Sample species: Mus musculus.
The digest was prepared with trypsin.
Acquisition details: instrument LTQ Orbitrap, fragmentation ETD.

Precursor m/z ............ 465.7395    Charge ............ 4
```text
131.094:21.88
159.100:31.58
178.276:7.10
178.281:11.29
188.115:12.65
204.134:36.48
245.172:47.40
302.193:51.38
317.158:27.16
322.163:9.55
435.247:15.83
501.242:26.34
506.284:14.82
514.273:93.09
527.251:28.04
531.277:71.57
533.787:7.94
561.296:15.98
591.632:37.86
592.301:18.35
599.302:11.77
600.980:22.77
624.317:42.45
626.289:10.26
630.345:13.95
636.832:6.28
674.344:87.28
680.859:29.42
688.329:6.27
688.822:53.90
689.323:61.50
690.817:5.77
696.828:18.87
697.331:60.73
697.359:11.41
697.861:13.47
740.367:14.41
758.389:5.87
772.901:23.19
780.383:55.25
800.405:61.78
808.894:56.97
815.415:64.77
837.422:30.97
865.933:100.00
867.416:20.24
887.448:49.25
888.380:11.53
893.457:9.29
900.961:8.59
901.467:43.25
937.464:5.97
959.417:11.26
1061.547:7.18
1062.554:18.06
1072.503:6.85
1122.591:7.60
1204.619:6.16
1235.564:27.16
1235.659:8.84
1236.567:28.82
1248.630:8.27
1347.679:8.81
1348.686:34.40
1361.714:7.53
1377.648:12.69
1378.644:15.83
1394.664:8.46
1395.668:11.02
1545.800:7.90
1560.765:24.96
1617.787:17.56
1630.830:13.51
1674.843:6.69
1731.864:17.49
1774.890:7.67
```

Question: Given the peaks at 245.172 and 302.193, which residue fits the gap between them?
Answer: They sit 57.021 apart, and that matches glycine (G) (residue mass 57.021).

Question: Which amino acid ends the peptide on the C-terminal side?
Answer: K, lysine.

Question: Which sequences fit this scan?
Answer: ARGDPEPAIHWISPEGK
Assignment confidence: 99%
Alternatives: none in contention

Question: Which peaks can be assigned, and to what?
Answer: {"131.094": "z1", "188.115": "z2", "204.134": "y2", "245.172": "c2", "302.193": "c3", "317.158": "z3", "322.163": "c6^2", "501.242": "z5", "514.273": "c5", "531.277": "c10^2", "561.296": "z10^2", "591.632": "z16^3", "624.317": "c11^2", "630.345": "y6", "674.344": "z12^2", "680.859": "c12^2", "740.367": "c7", "772.901": "c14^2", "780.383": "z14^2", "800.405": "z7", "808.894": "z15^2", "837.422": "c15^2", "865.933": "c16^2", "937.464": "z8", "1061.547": "c10", "1122.591": "z10+H", "1347.679": "z12", "1348.686": "z12+H", "1560.765": "z14+H", "1617.787": "z15+H"}

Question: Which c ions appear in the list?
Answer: c2, c3, c5, c6, c7, c10, c11, c12, c14, c15 and c16.

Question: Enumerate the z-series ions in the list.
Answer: z1, z2, z3, z5, z7, z8, z10, z12, z14, z15 and z16.

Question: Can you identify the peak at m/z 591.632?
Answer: m/z: 591.632 | Ion: z16^3 | Description: the last 16 residues (RGDPEPAIHWISPEGK), charge 3+